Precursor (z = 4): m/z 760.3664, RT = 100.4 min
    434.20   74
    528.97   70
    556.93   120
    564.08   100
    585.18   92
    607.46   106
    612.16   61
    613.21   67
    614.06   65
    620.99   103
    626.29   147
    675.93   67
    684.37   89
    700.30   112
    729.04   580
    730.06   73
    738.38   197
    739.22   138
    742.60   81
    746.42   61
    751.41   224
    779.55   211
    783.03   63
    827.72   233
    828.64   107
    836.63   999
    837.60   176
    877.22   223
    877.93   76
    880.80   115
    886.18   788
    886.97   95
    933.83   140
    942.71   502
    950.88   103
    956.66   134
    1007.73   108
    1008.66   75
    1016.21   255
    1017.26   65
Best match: [Carbamyl]-KIDEHGADVFLVNTGWTGGGYGTGERMK - long shot or K[Carbamyl]IDEHGADVFLVNTGWTGGGYGTGERMK - long shot
Annotated peaks (first sequence):
mz,ion
434.20,y3
556.93,y11²⁺
607.46,y12²⁺
684.37,b12²⁺
700.30,b20³⁺ or y13²⁺
729.04,y14²⁺
779.55,y15²⁺
783.03,b14-H2O²⁺
836.63,y16²⁺
880.80,y25³⁺
886.18,y17²⁺
942.71,y18²⁺
956.66,y27³⁺
1016.21,y19²⁺

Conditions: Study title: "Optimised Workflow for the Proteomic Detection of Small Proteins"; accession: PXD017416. The sample analysed here came from Bacillus subtilis subsp. subtilis str. 168. Sample conditions: strain: 168 trp+; material: cells; extract: Lys-C digest; method: LTQ Orbitrap Elite, CID. Ion dissociation was performed by CID. Low-resolution MS/MS; allow 0.5 m/z on fragment masses.